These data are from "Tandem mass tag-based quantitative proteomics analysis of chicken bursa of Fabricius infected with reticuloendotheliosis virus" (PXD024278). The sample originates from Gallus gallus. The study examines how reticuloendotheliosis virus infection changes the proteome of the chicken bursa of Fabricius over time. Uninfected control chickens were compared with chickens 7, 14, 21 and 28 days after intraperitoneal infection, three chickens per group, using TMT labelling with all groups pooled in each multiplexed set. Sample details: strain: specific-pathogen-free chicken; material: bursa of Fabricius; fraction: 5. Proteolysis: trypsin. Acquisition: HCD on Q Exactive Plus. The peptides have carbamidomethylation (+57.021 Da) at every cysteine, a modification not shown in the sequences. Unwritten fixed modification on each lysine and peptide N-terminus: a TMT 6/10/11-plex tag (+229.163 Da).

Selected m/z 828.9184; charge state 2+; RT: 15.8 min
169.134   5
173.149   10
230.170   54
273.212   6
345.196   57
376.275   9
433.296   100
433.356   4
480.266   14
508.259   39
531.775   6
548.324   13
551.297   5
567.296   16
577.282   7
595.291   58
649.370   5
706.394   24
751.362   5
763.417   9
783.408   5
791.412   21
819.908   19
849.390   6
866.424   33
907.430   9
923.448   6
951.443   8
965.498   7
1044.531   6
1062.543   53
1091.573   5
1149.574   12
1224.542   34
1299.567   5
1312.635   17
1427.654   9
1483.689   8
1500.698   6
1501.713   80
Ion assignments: 376.275 [y1] | 433.296 [y2] | 548.324 [y3] | 649.370 [y4] | 706.394 [y5] | 866.424 [y6] | 965.498 [y7] | 1062.543 [y8] | 531.775 [y8²⁺] | 1149.574 [y9] | 1312.635 [y10] | 345.196 [b1] | 508.259 [b2] | 595.291 [b3] | 791.412 [b5] | 951.443 [b6] | 1224.542 [b9] | 849.390 [y6-NH3] | 1044.531 [y8-H2O] | 577.282 [b3-H2O] | 480.266 [a2] | 567.296 [a3] | 763.417 [a5] | 923.448 [a6] | 819.908 [prec-H2O²⁺] | 230.170 [whole tag]
Suggested sequence: DYSPVCGTDGK - 99%
Mass error: -0.5 ppm | Cleavages seen: 10 of 10